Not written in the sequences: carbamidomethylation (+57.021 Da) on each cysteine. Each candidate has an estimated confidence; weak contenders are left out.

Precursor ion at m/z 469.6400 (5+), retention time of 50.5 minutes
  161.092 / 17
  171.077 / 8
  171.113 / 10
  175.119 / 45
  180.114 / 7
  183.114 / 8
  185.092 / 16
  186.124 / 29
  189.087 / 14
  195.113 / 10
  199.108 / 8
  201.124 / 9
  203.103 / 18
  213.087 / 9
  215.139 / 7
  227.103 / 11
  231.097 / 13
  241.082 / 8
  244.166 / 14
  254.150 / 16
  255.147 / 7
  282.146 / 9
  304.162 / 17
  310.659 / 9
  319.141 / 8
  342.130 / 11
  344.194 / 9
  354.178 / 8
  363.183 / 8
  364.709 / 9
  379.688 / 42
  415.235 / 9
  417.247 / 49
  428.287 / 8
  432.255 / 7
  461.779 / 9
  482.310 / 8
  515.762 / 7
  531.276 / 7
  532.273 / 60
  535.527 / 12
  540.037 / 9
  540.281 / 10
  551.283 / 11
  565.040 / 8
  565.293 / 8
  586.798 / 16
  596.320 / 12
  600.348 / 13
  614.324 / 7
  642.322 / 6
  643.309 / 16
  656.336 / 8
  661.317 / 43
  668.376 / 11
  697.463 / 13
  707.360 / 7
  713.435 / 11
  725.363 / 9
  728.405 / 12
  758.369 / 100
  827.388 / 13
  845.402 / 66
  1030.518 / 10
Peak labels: 758.37 -> y6, 845.40 -> y7, 532.27 -> y4, 417.25 -> y3, 175.12 -> y1, 661.32 -> y5, 379.69 -> y6^2+, 186.12 -> internal GK, 203.10 -> internal TE-CO, 304.16 -> y2, 161.09 -> a2, 586.80 -> b10^2+, 185.09 -> internal SP, 189.09 -> b2, 231.10 -> internal TE, 827.39 -> y7-H2O, 342.13 -> internal PED, 227.10 -> internal PE, 551.28 -> y10^2+, 1030.52 -> y9, 213.09 -> internal TE-H2O, 344.19 -> internal AGKS, 199.11 -> internal PE-CO, 171.08 -> b2-H2O, 515.76 -> y9^2+, 642.32 -> y12-NH3^2+
Match: STEEARKELQAAGKSPEDLER 99%
Modified residues: none
Precursor error: -1.3 ppm
Explained intensity: 64%
Bonds covered: 11 of 20
Source protein: Glucose-6-phosphate isomerase (GPI, P06744)
Protein positions: 441-461
Taxon: Homo sapiens
Neutral mass: 2343.164 Da
Order taken from the database: S1-T2, E3-Q10, G13-K14

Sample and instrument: In terms of species, the sample is from Homo sapiens. Sample conditions: material: colon mucosa biopsy (sigmoid); clinical group: ulcerative colitis (non-inflamed tissue); method: nanoLC C18, Q Exactive Plus, positive DDA, label-free. Digestion: trypsin. Spectra were acquired by HCD fragmentation.